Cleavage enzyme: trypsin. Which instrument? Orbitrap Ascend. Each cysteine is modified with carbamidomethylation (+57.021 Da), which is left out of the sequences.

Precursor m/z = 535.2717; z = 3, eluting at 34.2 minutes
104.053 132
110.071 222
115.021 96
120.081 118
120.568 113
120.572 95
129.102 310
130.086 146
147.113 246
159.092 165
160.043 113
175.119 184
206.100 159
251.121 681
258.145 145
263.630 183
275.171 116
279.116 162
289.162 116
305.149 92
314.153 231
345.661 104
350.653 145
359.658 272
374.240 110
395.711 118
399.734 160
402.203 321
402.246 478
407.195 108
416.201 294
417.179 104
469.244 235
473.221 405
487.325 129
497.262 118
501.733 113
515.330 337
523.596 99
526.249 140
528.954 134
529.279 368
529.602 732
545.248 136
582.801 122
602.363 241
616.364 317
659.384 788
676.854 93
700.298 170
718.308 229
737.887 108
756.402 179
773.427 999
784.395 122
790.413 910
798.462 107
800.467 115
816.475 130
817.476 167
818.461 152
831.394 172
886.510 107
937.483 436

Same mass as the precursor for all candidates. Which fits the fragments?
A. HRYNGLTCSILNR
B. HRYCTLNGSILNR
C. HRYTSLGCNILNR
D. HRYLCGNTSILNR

HRYCTLNGSILNR (B). Match counts for b and y ions: 7 for A, 15 for B, 5 for C and 7 for D.

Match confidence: probable
Matched peaks: 175.119 is y1 +R | 289.162 is y2 +N | 402.246 is y3 +L | 515.330 is y4 +I | 602.363 is y5 +S | 659.384 is y6 +G | 773.427 is y7 +N | 886.510 is y8 +L | 718.308 is b5 | 359.658 is b5^2 | 831.394 is b6 +L | 416.201 is b6^2 | 473.221 is b7^2 +N | 501.733 is b8^2 +G | 545.248 is b9^2 +S | 756.402 is y7-NH3 | 700.298 is b5-H2O | 350.653 is b5-H2O^2 | 407.195 is b6-H2O^2 | 529.602 is precursor-NH3^3 | 258.145 is internal GSI | 110.071 is imm. H